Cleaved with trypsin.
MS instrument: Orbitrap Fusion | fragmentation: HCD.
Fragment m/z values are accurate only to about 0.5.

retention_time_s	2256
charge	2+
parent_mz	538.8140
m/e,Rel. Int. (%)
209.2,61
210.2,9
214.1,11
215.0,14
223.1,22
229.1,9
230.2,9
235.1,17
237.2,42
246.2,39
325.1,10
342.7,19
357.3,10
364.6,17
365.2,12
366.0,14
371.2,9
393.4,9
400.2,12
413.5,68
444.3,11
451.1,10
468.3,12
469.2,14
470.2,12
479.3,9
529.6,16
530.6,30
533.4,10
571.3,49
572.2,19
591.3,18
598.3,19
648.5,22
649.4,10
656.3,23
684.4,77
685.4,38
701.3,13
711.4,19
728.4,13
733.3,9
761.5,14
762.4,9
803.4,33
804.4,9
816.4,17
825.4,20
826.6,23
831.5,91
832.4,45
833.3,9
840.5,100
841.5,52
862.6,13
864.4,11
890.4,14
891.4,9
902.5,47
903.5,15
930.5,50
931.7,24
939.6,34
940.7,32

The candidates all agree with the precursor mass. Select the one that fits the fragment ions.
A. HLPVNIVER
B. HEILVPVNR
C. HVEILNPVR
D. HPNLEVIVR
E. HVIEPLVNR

HVEILNPVR, candidate C.

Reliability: 0.95
Fragment assignments: {"y_7": 840.5, "a_2": 209.2, "y_7 M+1": 841.5, "b_8": 902.5, "b_2": 237.2, "y_8": 939.6, "b_7": 803.4, "y_5": 598.3, "y_6": 711.4, "b_8 M+1": 903.5, "b_3": 366.0, "b_7 M+1": 804.4, "b_4": 479.3, "y_3": 371.2}